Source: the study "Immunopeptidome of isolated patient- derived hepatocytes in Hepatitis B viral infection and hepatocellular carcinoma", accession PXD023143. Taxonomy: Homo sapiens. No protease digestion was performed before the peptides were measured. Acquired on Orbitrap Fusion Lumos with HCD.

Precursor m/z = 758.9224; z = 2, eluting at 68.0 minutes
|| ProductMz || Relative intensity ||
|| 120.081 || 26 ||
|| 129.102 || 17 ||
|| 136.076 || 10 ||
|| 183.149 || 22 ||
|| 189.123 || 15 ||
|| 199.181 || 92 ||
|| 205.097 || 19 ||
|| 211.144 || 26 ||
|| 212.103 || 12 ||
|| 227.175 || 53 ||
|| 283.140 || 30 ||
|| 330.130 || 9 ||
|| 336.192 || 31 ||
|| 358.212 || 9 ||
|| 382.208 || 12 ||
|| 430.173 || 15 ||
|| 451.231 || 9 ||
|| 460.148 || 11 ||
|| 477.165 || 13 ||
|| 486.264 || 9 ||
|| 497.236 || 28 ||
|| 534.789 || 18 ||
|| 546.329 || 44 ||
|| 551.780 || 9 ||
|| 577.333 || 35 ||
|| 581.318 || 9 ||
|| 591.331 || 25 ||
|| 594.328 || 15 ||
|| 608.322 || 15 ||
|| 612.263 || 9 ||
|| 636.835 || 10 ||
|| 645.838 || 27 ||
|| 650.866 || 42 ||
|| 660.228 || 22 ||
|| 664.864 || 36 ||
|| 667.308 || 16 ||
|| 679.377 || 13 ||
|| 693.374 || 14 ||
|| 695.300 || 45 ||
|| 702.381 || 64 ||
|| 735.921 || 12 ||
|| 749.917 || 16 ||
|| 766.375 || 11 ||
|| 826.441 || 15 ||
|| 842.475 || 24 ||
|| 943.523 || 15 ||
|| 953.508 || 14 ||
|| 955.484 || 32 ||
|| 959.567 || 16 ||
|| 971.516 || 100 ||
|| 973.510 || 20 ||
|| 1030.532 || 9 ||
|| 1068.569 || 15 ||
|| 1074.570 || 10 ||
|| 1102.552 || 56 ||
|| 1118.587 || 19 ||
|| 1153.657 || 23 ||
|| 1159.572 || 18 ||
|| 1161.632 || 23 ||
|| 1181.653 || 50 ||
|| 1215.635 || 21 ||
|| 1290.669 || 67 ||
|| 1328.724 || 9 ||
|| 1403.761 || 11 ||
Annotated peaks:
m/z 189.123: y2 +GI
m/z 336.192: y3 +F
m/z 546.329: y5 +PL
m/z 959.567: y8 +RKE
m/z 1161.632: y10 +SD
m/z 581.318: y10(2+)
m/z 1290.669: y11 +E
m/z 645.838: y11(2+)
m/z 1403.761: y12 +L
m/z 702.381: y12(2+)
m/z 227.175: b2 +IL
m/z 842.475: b7
m/z 971.516: b8 +E
m/z 486.264: b8(2+)
m/z 1068.569: b9 +P
m/z 534.789: b9(2+)
m/z 1181.653: b10 +L
m/z 591.331: b10(2+)
m/z 1328.724: b11 +F
m/z 664.864: b11(2+)
m/z 693.374: b12(2+) +G
m/z 636.835: y11-H2O(2+)
m/z 953.508: b8-H2O
m/z 199.181: a2
m/z 943.523: a8
m/z 1153.657: a10
m/z 749.917: precursor-H2O(2+)
m/z 183.149: PL-CO internal
m/z 205.097: FG internal
m/z 211.144: PL internal
m/z 358.212: PLF internal
m/z 120.081: immonium F
Leading candidate: ILESDRKEPLFGI, confident, 99%
Chemical formula: C69H113N17O21; Calculated monoisotopic mass: 1515.8297 Da; Precursor error: +0.4 ppm; Intensity explained: 61%; Protein's organism: Homo sapiens